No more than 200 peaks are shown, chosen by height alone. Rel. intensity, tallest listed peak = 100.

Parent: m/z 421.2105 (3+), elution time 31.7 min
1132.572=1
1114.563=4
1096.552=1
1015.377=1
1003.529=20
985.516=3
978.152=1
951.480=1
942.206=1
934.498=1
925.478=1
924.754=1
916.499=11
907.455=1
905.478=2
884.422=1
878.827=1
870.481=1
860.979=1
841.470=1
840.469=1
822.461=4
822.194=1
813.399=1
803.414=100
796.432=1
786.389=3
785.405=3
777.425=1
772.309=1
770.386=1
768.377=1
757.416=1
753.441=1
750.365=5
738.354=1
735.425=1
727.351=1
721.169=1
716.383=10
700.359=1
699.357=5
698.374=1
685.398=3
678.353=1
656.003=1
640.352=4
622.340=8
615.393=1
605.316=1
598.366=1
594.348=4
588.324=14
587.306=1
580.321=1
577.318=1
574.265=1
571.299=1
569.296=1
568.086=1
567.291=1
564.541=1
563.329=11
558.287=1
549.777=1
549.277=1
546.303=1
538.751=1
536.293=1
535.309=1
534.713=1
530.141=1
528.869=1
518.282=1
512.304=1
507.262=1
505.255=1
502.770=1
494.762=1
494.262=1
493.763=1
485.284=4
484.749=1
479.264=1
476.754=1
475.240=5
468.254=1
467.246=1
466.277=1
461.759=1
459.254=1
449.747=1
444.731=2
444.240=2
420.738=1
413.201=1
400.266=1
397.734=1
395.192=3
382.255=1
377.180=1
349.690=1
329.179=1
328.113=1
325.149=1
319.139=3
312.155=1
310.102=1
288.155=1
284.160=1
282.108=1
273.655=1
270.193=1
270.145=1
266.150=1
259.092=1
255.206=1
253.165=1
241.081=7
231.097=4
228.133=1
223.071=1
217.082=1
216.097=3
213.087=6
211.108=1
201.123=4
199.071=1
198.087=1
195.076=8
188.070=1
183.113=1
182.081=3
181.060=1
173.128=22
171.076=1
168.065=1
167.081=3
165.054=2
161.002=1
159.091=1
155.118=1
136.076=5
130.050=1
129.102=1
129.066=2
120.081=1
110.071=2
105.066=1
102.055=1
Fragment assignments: y1 +Y 182.081, y2 +H 319.139, y3 +R 475.240, y4 +L 588.324, y5 +Q 716.383, y6 +S 803.414, y7 +I 916.499, y8 +S 1003.529, y9 +E 1132.572, b2 +EE 259.092, y4-NH3 571.299, y5-NH3 699.357, y6-H2O 785.405, y6-NH3 786.389, y7-H2O++ 449.747, y8-H2O 985.516, y9-H2O 1114.563, b2-H2O 241.081, b3-H2O 328.113, b8-H2O 925.478, a1 102.055, a2 231.097, int SI-CO 173.128, int SI-H2O 183.113, int SQ-H2O 198.087, int ES-H2O 199.071, int SI 201.123, int SQ 216.097, int ES 217.082, int SIS-H2O 270.145, int LR 270.193, int SIS 288.155, int ISQ 329.179, int SQLR 485.284, int QLRH 535.309, immonium H 110.071, immonium Y 136.076, y5-NH3 M+1 700.359
Assignment: EESISQLRHY
P(correct): 99%
Alternative assignments: none found
PTMs: none
Chemical formula: C54H84N16O19
Calculated monoisotopic mass: 1260.6099 Da
Intensity explained: 70%
Bond coverage: 9 of 9
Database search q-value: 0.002
Source protein: MICOS complex subunit MIC26 (APOO, Q9BUR5)
Precursor neutral mass: 1260.610 Da
Residues whose order the peaks leave open: none

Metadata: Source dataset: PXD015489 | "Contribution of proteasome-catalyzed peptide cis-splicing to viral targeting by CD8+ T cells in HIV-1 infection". The sample comes from Homo sapiens. Recorded for this sample: strain: C8166; material: T cell line cells; treatment: HIV-1 IIIB infection; extract: HLA class I-bound peptides (W6/32 immunoprecipitation). No enzymatic digestion preceded the measurement of these peptides. These spectra were measured on Orbitrap Fusion Lumos.